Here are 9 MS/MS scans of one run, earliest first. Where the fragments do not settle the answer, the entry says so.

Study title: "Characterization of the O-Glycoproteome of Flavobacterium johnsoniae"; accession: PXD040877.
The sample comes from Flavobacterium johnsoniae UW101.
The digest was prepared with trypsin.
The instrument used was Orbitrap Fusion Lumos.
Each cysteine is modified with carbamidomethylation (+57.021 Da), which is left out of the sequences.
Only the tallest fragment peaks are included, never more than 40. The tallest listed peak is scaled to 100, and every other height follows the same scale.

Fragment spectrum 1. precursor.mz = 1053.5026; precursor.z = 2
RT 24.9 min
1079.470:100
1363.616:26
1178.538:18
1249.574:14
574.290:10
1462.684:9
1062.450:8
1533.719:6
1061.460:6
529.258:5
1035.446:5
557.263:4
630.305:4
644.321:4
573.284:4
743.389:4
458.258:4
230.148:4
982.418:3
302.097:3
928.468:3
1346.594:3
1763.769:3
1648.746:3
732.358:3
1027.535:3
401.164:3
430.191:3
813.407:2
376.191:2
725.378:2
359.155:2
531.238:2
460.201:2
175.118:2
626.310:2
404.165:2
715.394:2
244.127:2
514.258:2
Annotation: -
Best hit: none found

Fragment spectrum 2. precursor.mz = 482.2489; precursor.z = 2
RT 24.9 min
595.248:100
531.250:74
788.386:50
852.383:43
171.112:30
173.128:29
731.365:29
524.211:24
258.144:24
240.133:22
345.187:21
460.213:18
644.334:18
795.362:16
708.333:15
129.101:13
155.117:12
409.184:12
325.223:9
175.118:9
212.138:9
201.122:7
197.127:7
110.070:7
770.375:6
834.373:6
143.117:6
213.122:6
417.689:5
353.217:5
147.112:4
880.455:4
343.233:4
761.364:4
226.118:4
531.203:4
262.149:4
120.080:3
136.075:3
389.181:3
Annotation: -
Best hit: no reliable match

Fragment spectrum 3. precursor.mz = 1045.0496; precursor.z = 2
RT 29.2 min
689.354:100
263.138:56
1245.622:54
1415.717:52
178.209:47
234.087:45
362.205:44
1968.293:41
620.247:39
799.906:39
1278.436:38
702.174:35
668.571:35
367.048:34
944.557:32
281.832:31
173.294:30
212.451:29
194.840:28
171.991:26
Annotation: -
Best hit: no peptide assigned

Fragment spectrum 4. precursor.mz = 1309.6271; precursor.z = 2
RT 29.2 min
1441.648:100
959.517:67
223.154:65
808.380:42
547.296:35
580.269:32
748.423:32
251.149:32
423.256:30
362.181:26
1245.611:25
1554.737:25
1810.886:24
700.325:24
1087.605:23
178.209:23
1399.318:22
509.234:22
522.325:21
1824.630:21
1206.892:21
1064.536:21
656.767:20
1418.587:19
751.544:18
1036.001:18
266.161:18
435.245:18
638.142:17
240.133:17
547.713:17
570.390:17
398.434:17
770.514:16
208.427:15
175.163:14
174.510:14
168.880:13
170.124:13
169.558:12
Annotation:
1441.648 y11
1554.737 y12
1810.886 y14
251.149 b2
509.234 b4
580.269 b5
808.380 b7
1064.536 b9
362.181 b3-H2O
223.154 a2
Best hit: HIEEAIDQKLPENFETEYREK - 0.90
Mods: none; Molecular formula: C115H176N30O40; Matched intensity: 38%; Bond coverage: 6 of 20; Order not shown by the fragments: H1-I2, I6-D7, Q8-K9, P11-K21

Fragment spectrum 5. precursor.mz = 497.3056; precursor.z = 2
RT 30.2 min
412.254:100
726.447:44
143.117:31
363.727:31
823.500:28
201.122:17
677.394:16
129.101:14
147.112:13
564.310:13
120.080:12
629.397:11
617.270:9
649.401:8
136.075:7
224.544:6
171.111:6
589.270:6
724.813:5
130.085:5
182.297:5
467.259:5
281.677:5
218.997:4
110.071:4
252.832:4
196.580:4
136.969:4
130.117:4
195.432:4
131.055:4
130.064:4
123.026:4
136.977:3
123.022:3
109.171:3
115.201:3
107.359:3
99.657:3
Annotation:
147.112 y1
629.397 y5
726.447 y6
363.727 y6++
823.500 y7
412.254 y7++
171.111 b2
129.101 y1-H2O
130.085 y1-NH3
143.117 a2
467.259 internal PQIQ
564.310 internal PPQIQ
677.394 internal PPQIQI
Best hit: GIPPQIQIK - 0.75 / other - 0.25

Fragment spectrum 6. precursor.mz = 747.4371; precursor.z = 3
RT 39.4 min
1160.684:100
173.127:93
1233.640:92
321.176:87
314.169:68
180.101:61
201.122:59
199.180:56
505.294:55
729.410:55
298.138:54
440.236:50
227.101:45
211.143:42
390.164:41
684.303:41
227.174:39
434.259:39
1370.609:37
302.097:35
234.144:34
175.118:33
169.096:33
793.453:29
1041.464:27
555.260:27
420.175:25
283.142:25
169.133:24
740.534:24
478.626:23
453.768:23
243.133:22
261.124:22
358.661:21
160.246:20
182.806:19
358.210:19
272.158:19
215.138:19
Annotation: -
Best hit: unknown

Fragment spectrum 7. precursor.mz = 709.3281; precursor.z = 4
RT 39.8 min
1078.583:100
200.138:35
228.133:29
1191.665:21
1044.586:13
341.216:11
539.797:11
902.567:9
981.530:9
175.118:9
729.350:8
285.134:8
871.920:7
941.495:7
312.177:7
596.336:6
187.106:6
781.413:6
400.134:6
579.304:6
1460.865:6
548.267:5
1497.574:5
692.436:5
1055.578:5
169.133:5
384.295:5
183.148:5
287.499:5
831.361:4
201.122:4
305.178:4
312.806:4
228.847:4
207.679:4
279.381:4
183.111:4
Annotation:
175.118 y1
312.177 y2
941.495 y7
729.350 y11++
871.920 y14++
Best hit: IGSETNDFDIADVCNEICDKLIHR - 0.60 / other - 0.40

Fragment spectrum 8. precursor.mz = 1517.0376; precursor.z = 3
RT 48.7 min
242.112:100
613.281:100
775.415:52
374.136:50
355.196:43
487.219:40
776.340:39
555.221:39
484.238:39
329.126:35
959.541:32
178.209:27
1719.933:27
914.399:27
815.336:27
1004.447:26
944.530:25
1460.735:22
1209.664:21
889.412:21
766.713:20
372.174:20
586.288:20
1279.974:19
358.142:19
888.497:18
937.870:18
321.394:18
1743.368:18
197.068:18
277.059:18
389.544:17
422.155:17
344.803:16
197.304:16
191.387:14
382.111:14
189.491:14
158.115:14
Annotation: -
Best hit: no peptide assigned

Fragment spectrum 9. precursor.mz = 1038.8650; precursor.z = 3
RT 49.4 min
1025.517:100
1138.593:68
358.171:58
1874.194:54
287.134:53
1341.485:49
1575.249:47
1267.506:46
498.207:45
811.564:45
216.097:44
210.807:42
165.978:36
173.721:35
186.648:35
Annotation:
1025.517 y9
1138.593 y10
216.097 b2
287.134 b3
358.171 b4
Best hit: NTAAAIAFAAFAADSEDILIITPSDHIIDK - 0.60 / other - 0.40